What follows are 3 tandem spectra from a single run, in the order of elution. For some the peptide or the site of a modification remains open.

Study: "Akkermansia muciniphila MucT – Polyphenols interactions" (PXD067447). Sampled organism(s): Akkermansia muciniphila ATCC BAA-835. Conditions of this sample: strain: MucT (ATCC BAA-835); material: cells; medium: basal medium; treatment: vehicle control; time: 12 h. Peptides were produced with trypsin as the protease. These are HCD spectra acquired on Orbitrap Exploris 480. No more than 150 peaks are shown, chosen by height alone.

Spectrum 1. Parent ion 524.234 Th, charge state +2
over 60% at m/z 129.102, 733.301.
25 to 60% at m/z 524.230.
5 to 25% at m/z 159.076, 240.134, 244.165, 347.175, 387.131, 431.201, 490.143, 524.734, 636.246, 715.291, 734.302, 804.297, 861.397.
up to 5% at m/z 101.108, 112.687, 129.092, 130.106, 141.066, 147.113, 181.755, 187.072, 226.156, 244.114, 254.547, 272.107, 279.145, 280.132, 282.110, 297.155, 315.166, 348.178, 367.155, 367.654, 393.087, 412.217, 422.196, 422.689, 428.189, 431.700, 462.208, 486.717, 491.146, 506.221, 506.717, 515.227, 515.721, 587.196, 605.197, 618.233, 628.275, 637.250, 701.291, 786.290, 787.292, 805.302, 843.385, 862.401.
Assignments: no ion series assigned
ID: none found

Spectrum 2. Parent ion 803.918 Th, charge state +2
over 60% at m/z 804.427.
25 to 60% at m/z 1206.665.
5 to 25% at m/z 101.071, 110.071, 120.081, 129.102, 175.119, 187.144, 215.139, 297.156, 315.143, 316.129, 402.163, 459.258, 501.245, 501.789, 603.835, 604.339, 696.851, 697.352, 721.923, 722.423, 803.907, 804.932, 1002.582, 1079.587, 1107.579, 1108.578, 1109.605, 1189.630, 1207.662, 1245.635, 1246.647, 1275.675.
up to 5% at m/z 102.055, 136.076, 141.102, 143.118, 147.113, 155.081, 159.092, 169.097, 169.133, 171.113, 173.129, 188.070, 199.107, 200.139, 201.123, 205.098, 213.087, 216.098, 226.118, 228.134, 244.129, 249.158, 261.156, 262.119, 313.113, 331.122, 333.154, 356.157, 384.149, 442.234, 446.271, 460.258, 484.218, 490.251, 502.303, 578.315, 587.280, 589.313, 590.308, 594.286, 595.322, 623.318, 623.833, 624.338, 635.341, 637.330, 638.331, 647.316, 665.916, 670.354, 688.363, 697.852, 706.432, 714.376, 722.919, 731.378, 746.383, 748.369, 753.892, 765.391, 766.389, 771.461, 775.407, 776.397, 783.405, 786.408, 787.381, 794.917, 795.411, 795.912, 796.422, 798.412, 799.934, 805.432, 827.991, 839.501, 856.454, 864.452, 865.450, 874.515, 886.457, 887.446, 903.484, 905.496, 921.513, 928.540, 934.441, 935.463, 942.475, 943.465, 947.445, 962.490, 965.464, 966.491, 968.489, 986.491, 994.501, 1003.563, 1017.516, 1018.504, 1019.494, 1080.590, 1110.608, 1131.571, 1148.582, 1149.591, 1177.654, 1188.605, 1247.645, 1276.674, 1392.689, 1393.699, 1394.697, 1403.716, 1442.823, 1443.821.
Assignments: no ion series assigned
ID: unassigned
Part of the spectrum fits: ADSGAPPLRELPAQW [z=2] - 205.098 (y1) | 331.122 (b4) | 333.154 (y2) | 402.163 (b5) | 501.245 (y4) | 865.450 (b9) | 994.501 (b10) | 1107.579 (b11) | 1109.605 (y9) | 1206.665 (y10) | 1275.675 (b13)

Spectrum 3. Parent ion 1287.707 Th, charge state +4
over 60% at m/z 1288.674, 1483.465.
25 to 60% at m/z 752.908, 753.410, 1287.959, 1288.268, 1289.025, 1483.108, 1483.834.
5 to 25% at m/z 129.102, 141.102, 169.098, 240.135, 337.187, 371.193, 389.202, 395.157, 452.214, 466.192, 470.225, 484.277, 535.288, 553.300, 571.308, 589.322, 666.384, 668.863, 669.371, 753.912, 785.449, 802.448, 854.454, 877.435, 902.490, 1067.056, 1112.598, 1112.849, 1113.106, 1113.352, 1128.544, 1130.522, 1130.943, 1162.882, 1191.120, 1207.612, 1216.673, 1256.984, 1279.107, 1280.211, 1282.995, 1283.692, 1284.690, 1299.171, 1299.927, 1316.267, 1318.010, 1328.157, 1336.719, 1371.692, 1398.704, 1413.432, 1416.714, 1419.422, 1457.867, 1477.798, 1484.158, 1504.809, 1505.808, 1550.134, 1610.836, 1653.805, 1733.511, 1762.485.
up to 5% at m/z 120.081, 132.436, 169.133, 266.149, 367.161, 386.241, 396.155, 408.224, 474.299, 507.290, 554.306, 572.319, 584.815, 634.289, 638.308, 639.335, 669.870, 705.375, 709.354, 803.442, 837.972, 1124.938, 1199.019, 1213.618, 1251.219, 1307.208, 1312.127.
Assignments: no ion series assigned
ID: no confident match